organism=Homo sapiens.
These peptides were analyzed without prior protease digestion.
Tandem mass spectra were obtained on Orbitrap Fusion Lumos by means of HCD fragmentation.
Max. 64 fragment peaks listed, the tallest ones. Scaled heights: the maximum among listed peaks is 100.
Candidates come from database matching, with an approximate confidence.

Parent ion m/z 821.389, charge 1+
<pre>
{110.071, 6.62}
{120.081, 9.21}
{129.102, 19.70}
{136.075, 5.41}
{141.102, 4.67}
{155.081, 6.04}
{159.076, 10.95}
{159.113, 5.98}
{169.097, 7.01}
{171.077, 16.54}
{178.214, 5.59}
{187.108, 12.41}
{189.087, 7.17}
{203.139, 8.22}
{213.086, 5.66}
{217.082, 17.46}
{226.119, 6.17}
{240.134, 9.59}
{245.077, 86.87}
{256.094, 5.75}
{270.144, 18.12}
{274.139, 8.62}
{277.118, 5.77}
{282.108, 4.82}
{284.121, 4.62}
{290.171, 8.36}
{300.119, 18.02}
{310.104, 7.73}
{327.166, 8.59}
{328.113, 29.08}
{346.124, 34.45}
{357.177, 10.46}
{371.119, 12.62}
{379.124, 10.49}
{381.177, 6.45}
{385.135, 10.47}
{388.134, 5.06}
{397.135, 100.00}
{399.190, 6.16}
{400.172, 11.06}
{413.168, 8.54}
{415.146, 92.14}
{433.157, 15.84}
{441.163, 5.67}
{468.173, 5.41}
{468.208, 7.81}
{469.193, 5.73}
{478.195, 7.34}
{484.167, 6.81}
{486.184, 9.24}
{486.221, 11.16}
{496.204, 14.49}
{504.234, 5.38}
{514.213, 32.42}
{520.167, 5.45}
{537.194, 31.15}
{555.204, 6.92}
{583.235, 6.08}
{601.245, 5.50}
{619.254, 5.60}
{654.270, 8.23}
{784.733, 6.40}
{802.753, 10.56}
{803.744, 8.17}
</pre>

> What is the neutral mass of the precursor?
With 1.00728 as the proton mass, (m/z − 1.00728) × 1 = 820.382 Da.

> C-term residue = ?
Leucine or isoleucine (L/I).

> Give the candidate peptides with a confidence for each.
DETSVSAL, very strong, 99%

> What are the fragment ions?
y2 +AL: 203.14
y3 +S: 290.17
b2 +DE: 245.08
b3 +T: 346.12
b4 +S: 433.16
b6 +VS: 619.25
b4-H2O: 415.15
b5-H2O: 514.21
b6-H2O: 601.25
a2: 217.08
int(SVS): 274.14

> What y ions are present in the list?
y2 and y3.